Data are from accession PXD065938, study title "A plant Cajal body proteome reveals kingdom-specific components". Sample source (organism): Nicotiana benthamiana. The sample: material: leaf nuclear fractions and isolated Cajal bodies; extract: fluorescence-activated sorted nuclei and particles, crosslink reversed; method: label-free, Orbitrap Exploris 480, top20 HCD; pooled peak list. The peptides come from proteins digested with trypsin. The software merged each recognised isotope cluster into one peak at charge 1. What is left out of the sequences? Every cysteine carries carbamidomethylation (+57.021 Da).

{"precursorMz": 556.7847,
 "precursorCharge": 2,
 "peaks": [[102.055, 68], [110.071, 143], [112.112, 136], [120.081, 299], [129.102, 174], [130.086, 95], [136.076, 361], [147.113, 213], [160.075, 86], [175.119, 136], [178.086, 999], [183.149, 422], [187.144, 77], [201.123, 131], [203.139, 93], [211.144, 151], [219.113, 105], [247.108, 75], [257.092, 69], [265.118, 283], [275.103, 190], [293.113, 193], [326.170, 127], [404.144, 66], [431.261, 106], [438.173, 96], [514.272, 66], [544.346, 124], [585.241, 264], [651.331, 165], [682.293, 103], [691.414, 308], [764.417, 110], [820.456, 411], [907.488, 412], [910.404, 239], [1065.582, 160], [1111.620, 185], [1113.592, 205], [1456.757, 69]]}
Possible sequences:
  [+42.0106]-YSEFLNAVK (leaning, 75%)
Matched peaks:
102.06  imm E
120.08  imm F
129.10  y1-H2O
130.09  y1-NH3
136.08  imm Y
147.11  y1
178.09  a1
265.12  a2
275.10  b2-H2O
293.11  b2
404.14  b3-H2O
431.26  y4
544.35  y5
691.41  y6
820.46  y7
907.49  y8